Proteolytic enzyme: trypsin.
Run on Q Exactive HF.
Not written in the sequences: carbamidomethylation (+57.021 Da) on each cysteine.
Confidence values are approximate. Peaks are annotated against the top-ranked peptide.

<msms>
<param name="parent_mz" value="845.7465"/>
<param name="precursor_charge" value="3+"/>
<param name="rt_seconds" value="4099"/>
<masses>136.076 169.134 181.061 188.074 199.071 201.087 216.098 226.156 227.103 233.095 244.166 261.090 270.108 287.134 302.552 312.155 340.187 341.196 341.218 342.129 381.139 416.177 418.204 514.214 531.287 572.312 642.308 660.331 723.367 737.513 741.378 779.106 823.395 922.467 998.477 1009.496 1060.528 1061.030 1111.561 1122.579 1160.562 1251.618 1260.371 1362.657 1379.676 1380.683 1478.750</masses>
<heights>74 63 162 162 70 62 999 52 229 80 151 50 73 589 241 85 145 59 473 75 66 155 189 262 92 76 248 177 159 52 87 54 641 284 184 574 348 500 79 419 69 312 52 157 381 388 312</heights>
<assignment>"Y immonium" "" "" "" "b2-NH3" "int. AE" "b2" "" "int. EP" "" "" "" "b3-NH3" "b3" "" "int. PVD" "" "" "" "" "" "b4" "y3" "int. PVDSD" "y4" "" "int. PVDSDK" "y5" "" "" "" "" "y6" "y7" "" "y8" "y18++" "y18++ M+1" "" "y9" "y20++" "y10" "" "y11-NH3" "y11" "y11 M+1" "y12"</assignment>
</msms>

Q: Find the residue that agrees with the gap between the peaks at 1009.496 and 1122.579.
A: gap=113.083; residue=leucine or isoleucine (L/I); residue mass=113.084

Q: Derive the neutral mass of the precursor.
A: With 1.00728 as the proton mass, (m/z − 1.00728) × 3 = 2534.218 Da.

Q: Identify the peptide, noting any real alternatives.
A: SQAEPVDSDKVQELSVYEINER (99%)

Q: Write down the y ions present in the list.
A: y3, y4, y5, y6, y7, y8, y9, y10, y11, y12, y18 and y20.

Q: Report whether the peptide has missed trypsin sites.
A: 1, after K10.

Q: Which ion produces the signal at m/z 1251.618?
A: m/z 1251.618 represents y10, namely the last 10 residues (ELSVYEINER), charge 1+.

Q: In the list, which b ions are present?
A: b2, b3 and b4.